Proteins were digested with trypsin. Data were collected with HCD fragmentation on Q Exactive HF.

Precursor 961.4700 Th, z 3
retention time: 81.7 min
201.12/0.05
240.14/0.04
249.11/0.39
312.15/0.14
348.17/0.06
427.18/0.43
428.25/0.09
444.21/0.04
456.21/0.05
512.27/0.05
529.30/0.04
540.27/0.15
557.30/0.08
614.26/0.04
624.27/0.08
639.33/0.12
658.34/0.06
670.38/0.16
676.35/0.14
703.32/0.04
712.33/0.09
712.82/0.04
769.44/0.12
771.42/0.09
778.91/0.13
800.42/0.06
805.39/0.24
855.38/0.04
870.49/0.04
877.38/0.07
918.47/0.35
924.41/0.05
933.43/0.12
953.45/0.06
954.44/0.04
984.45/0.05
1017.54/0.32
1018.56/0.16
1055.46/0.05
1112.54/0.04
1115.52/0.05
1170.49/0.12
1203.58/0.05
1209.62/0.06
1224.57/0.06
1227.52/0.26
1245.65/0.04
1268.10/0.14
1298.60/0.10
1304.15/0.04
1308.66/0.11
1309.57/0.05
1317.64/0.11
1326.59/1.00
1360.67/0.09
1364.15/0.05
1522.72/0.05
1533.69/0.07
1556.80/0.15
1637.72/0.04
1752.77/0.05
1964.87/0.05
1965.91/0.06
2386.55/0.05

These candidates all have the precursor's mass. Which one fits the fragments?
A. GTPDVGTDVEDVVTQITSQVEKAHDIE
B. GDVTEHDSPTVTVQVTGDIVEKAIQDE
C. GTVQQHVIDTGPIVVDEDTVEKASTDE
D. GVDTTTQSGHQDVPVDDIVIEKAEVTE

The answer is D.

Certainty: 99%
Fragment matches: internal-VT at 201.12 | y2 at 249.11 | internal-DVP at 312.15 | y3 at 348.17 | internal-PVDD at 427.18 | internal-KAEV at 428.25 | b5-H2O at 456.21 | y10-NH3(2+) at 557.30 | b12(2+) at 614.26 | internal-PVDDIV at 639.33 | y6-H2O at 658.34 | y6 at 676.35 | b7 at 703.32 | b14(2+) at 712.33 | y14(2+) at 778.91 | y7 at 805.39 | y8 at 918.47 | b18-H2O(2+) at 924.41 | b18(2+) at 933.43 | b10 at 984.45 | y9 at 1017.54 | b23(2+) at 1203.58 | b12 at 1227.52 | y11 at 1245.65 | b24(2+) at 1268.10 | b25-H2O(2+) at 1308.66 | b13-NH3 at 1309.57 | b25(2+) at 1317.64 | b13 at 1326.59 | y12 at 1360.67 | b15 at 1522.72 | y14 at 1556.80 | b16 at 1637.72 | b17 at 1752.77